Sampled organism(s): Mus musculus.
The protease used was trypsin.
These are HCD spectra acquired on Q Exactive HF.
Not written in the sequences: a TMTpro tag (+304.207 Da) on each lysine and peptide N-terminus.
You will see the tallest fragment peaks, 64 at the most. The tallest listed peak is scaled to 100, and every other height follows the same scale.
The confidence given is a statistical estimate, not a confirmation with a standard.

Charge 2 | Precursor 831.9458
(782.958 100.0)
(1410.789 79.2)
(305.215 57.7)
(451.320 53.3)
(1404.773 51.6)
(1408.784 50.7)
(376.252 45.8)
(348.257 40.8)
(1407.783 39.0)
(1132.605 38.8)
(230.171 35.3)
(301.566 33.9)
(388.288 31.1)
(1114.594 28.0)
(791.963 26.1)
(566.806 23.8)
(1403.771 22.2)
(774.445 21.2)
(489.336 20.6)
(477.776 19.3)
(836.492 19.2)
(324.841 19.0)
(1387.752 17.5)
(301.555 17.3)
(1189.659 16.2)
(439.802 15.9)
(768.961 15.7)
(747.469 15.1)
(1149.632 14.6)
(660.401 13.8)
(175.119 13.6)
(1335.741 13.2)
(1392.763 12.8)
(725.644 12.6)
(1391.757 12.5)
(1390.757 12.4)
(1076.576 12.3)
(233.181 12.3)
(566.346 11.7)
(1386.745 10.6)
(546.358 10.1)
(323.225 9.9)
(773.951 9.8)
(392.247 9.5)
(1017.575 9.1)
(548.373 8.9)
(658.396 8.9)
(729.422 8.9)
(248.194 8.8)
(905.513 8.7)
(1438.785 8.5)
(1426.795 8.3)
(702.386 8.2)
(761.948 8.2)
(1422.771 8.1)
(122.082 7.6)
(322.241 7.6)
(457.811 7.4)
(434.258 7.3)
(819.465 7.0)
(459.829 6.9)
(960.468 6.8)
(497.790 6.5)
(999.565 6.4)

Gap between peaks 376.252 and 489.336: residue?
The interval measures 113.084 and matches leucine or isoleucine (L/I), residue mass 113.084.

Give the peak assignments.
451.320 y1 +K, 566.346 y2 +D, 836.492 y4 +NR, 376.252 b1 +A, 489.336 b2 +L, 546.358 b3 +G, 660.401 b4 +N, 819.465 y4-17, 905.513 y5-98, 1076.576 y7-98, 1189.659 y8-98, 729.422 b5-98, 999.565 b7-98, 1114.594 b8-98, 348.257 a1, 782.958 precursor-98(2+), 305.215 intact tag

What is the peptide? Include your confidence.
ALGNS[+79.9663]NRDK (99%)